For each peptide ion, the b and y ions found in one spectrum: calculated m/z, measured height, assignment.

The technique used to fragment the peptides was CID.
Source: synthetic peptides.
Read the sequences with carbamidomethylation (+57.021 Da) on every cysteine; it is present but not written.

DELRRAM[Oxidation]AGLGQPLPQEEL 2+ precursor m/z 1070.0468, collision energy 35
358.161: 1 <b3>
390.187: 1 <y3>
514.262: 3 <b4>
518.246: 1 <y4>
565.293: 3 <b10++>
615.298: 29 <y5>
657.833: 2 <b12++>
670.363: 4 <b5>
706.359: 2 <b13++>
728.383: 5 <y6>
741.400: 3 <b6>
762.901: 6 <b14++>
811.428: 2 <b15++>
813.419: 1 <y15++>
825.435: 16 <y7>
875.457: 3 <b16++>
888.436: 2 <b7>
891.470: 8 <y16++>
948.012: 52 <y17++>
953.494: 4 <y8>
959.473: 2 <b8>
1004.499: 45 <b18++>
1010.515: 4 <y9>
1012.533: 100 <y18++>
1016.494: 8 <b9>
1123.599: 3 <y10>
1129.578: 1 <b10>
1180.621: 4 <y11>
1186.600: 2 <b11>
1251.658: 5 <y12>
1314.658: 3 <b12>
1398.693: 1 <y13>
1411.711: 1 <b13>
1469.730: 1 <y14>
1524.795: 1 <b14>
1621.848: 1 <b15>
1625.832: 2 <y15>
1878.949: 1 <b17>

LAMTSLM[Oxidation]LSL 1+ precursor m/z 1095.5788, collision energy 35
332.218: 1 <y3>
417.217: 2 <b4>
479.253: 6 <y4>
504.249: 2 <b5>
592.337: 6 <y5>
617.333: 15 <b6>
679.370: 6 <y6>
764.368: 35 <b7>
780.417: 13 <y7>
877.452: 80 <b8>
911.458: 21 <y8>
964.484: 100 <b9>
982.495: 22 <y9>

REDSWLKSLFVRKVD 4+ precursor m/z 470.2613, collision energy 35
134.045: 1 <y1>
173.108: 2 <y4+++>
181.108: 1 <y3++>
201.093: 2 <b3++>
206.131: 1 <y5+++>
233.113: 2 <y2>
255.154: 1 <y6+++>
259.158: 1 <y4++>
286.151: 3 <b2>
292.848: 1 <y7+++>
305.828: 1 <b7+++>
308.692: 1 <y5++>
337.648: 3 <b5++>
361.208: 2 <y3>
364.557: 3 <y9+++>
372.533: 2 <b9+++>
382.227: 7 <y6++>
394.190: 3 <b6++>
401.178: 54 <b3>
402.252: 16 <y10+++>
438.769: 6 <y7++>
454.579: 3 <b11+++>
458.238: 8 <b7++>
464.278: 6 <y11+++>
482.285: 23 <y8++>
488.210: 15 <b4>
493.289: 100 <y12+++>
501.754: 3 <b8++>
506.612: 4 <b12+++>
517.309: 4 <y4>
531.631: 5 <y13+++>
546.332: 62 <y9++>
549.311: 13 <b13+++>
558.296: 3 <b9++>
574.646: 63 <y14+++>
582.333: 32 <b14+++>
602.874: 45 <y10++>
616.378: 12 <y5>
631.830: 2 <b10++>
674.289: 24 <b5>
681.364: 1 <b11++>
695.914: 2 <y11++>
739.430: 1 <y12++>
759.415: 2 <b12++>
763.446: 5 <y6>
787.373: 15 <b6>
796.943: 1 <y13++>
823.462: 2 <b13++>
861.465: 1 <y14++>
872.996: 1 <b14++>
876.530: 2 <y7>
915.468: 1 <b7>
963.562: 5 <y8>
1002.500: 1 <b8>
1091.657: 1 <y9>
1204.741: 1 <y10>

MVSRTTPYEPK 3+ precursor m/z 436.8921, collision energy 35
147.113: 1 <y1>
187.108: 1 <y3++>
231.116: 13 <b2>
237.628: 1 <b4++>
244.166: 11 <y2>
268.639: 1 <y4++>
288.152: 1 <b5++>
317.166: 19 <y5++>
318.148: 6 <b3>
338.676: 15 <b6++>
367.690: 2 <y6++>
373.208: 2 <y3>
387.202: 2 <b7++>
418.213: 4 <y7++>
468.734: 1 <b8++>
474.249: 1 <b4>
496.264: 1 <y8++>
533.255: 9 <b9++>
536.271: 2 <y4>
539.780: 86 <y9++>
575.297: 3 <b5>
589.314: 100 <y10++>
633.324: 30 <y5>
676.345: 10 <b6>
734.372: 1 <y6>
773.397: 1 <b7>
835.420: 2 <y7>
936.461: 1 <b8>
1065.503: 1 <b9>

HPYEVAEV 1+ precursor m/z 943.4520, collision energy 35
318.166: 4 <y3>
398.182: 3 <b3>
417.234: 12 <y4>
527.225: 12 <b4>
546.277: 6 <y5>
626.293: 32 <b5>
697.330: 42 <b6>
709.340: 97 <y6>
806.393: 93 <y7>
826.373: 100 <b7>

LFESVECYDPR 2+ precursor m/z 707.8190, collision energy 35
261.160: 12 <b2>
272.172: 100 <y2>
355.650: 1 <y5++>
387.199: 11 <y3>
390.202: 11 <b3>
420.171: 1 <y6++>
469.705: 1 <y7++>
477.234: 5 <b4>
513.221: 1 <y8++>
550.262: 12 <y4>
576.303: 15 <b5>
577.743: 13 <y9++>
651.277: 5 <y10++>
710.293: 1 <y5>
839.335: 94 <y6>
865.376: 8 <b7>
938.404: 15 <y7>
1025.436: 35 <y8>
1028.439: 13 <b8>
1143.466: 98 <b9>
1154.478: 27 <y9>
1240.519: 1 <b10>
1301.547: 1 <y10>

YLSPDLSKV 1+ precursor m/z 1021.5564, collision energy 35
333.213: 5 <y3>
364.187: 4 <b3>
446.297: 17 <y4>
461.239: 2 <b4>
561.324: 5 <y5>
576.266: 10 <b5>
658.377: 100 <y6>
689.350: 27 <b6>
745.409: 60 <y7>
776.383: 24 <b7>
858.493: 3 <y8>
904.477: 30 <b8>

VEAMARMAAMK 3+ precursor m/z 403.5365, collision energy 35
139.580: 1 <y2++>
147.113: 1 <y1>
175.099: 1 <y3++>
210.617: 1 <y4++>
229.118: 10 <b2>
276.138: 1 <y5++>
278.153: 1 <y2>
300.155: 1 <b3>
329.671: 1 <b6++>
349.190: 1 <y3>
354.188: 1 <y6++>
389.707: 2 <y7++>
395.191: 1 <b7++>
420.228: 1 <y4>
430.710: 1 <b8++>
431.196: 1 <b4>
455.227: 3 <y8++>
466.228: 1 <b9++>
490.746: 100 <y9++>
502.233: 1 <b5>
531.748: 1 <b10++>
551.268: 1 <y5>
555.267: 19 <y10++>
658.334: 1 <b6>
707.369: 1 <y6>
778.406: 1 <y7>
789.375: 1 <b7>
860.412: 1 <b8>
931.449: 1 <b9>
980.484: 1 <y9>

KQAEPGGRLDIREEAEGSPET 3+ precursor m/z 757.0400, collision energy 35
249.108: 1 <y2>
257.161: 2 <b2>
306.161: 1 <b6++>
328.198: 7 <b3>
346.161: 16 <y3>
412.722: 1 <b8++>
433.193: 1 <y4>
457.241: 5 <b4>
469.264: 1 <b9++>
490.214: 1 <y5>
526.778: 23 <b10++>
554.293: 1 <b5>
583.320: 1 <b11++>
609.286: 1 <y11++>
611.315: 1 <b6>
619.257: 1 <y6>
661.370: 3 <b12++>
666.799: 1 <y12++>
690.294: 4 <y7>
723.341: 4 <y13++>
725.892: 9 <b13++>
790.413: 8 <b14++>
801.392: 1 <y14++>
819.337: 1 <y8>
824.437: 1 <b8>
825.932: 2 <b15++>
829.903: 1 <y15++>
858.413: 2 <y16++>
890.453: 30 <b16++>
906.940: 91 <y17++>
918.964: 6 <b17++>
937.521: 8 <b9>
948.379: 10 <y9>
962.480: 77 <b18++>
971.461: 13 <y18++>
1006.980: 95 <y19++>
1052.548: 8 <b10>
1071.009: 100 <y20++>
1075.527: 49 <b20++>
1104.480: 1 <y10>
1165.632: 1 <b11>
1217.564: 26 <y11>
1332.591: 1 <y12>
1445.675: 1 <y13>
1450.776: 1 <b13>
1650.856: 1 <b15>
1658.798: 1 <y15>
1779.898: 1 <b16>

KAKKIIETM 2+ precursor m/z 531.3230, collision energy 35
150.058: 2 <y1>
200.139: 7 <b2>
228.668: 1 <b4++>
251.106: 34 <y2>
285.210: 2 <b5++>
328.234: 10 <b3>
341.752: 3 <b6++>
380.149: 6 <y3>
406.274: 15 <b7++>
431.757: 3 <y7++>
456.329: 10 <b4>
456.797: 100 <b8++>
467.276: 14 <y8++>
493.233: 5 <y4>
569.413: 14 <b5>
606.317: 2 <y5>
682.497: 31 <b6>
734.412: 15 <y6>
811.540: 49 <b7>
862.507: 16 <y7>
912.588: 7 <b8>
933.544: 35 <y8>

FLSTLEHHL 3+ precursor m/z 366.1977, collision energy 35
132.102: 2 <y1>
203.614: 3 <y3++>
261.160: 29 <b2>
268.135: 2 <y4++>
269.161: 3 <y2>
324.677: 8 <y5++>
348.192: 3 <b3>
375.201: 7 <y6++>
406.220: 7 <y3>
414.716: 1 <b7++>
418.717: 100 <y7++>
449.239: 3 <b4>
475.259: 76 <y8++>
483.246: 11 <b8++>
535.262: 12 <y4>
562.324: 1 <b5>
648.346: 10 <y5>
691.366: 1 <b6>
749.394: 1 <y6>
828.425: 1 <b7>
836.426: 1 <y7>